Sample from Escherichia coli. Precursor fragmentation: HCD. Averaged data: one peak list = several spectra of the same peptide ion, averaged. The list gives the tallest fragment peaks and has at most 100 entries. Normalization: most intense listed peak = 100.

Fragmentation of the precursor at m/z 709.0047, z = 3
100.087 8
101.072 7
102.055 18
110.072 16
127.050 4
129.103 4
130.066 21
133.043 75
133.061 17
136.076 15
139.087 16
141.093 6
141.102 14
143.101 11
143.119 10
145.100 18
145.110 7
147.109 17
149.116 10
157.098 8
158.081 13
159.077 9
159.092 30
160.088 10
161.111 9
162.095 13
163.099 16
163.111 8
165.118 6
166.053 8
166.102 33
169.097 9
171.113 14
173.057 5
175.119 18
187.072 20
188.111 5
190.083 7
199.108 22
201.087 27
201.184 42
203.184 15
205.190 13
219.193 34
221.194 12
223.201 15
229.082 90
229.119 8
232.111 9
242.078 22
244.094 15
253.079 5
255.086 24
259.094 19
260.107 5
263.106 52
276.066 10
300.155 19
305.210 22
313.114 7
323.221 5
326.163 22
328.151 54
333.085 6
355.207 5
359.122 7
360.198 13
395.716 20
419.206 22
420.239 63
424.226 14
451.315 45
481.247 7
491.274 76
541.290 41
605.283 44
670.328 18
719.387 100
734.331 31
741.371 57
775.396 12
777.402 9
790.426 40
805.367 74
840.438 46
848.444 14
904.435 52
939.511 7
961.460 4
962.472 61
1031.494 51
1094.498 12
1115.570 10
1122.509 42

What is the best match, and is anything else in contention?
[iTRAQ8plex]-DALDAGDC[Carbamidomethyl]VVAEWRPM[Oxidation]
Chance of being right: 99%
Other possibilities: none

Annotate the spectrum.
y1 at 166.053, y2 at 263.106, y3 at 419.206, y4 at 605.283, y5 at 734.331, y6 at 805.367, y7 at 904.435, b1 at 420.239, b2 at 491.274, b4 at 719.387, b5 at 790.426, b7 at 962.472, b8 at 1122.509, y2-CH4SO at 199.108, y3-CH4SO at 355.207, y4-CH4SO at 541.290, y5-CH4SO at 670.328, y6-CH4SO at 741.371, y7-CH4SO at 840.438, y8-CH4SO at 939.511, a8 at 1094.498, internal DAG at 244.094, internal ALD at 300.155, internal GDC[Carbamidomethyl] at 333.085, internal DAGD at 359.122, E immonium at 102.055, C(cam) immonium at 133.043, W immonium at 159.092, cleaved tag at 305.210